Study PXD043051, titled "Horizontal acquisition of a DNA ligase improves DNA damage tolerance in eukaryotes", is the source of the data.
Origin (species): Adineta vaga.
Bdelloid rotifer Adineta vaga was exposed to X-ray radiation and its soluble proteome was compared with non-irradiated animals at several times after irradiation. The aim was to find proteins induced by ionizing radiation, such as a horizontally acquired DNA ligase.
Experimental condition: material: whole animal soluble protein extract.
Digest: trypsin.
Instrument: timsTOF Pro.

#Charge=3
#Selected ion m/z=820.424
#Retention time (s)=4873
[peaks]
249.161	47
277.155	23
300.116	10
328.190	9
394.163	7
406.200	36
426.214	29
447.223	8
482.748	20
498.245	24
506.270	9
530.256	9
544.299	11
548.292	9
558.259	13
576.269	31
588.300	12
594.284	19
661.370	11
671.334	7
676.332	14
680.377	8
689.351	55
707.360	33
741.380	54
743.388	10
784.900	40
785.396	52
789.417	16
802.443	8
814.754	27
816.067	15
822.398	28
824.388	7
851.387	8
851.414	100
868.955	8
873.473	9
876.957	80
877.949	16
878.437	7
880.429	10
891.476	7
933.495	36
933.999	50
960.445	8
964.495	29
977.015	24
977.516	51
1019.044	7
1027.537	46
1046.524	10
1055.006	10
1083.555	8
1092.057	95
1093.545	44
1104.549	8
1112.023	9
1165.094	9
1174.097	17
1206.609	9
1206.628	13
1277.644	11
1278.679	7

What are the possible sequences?
LYETSLLASGFALELPQQHADR
Match confidence: very strong, 99%

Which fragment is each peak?
498.245 y4; 851.414 y7 +PQQ; 426.214 y7^2; 964.495 y8 +L; 482.748 y8^2; 1093.545 y9 +E; 1206.628 y10 +L; 1277.644 y11 +A; 741.380 y13^2 +GF; 784.900 y14^2 +S; 876.957 y16^2 +LA; 933.495 y17^2 +L; 977.015 y18^2 +S; 1027.537 y19^2 +T; 1092.057 y20^2 +E; 277.155 b2 +LY; 406.200 b3 +E; 594.284 b5 +TS; 707.360 b6 +L; 891.476 b8 +LA; 1083.555 y20-17^2; 1165.094 y21-17^2; 576.269 b5-18; 689.351 b6-18; 802.443 b7-18; 873.473 b8-18; 249.161 a2; 814.754 prec-17^3; 394.163 int YET; 785.396 y14^2 M+1; 933.999 y17^2 M+1; 977.516 y18^2 M+1

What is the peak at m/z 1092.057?
m/z 1092.057 is due to y20^2, that is, the last 20 residues (ETSLLASGFALELPQQHADR), charge 2+.

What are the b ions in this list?
b2, b3, b5, b6 and b8.

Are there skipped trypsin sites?
None.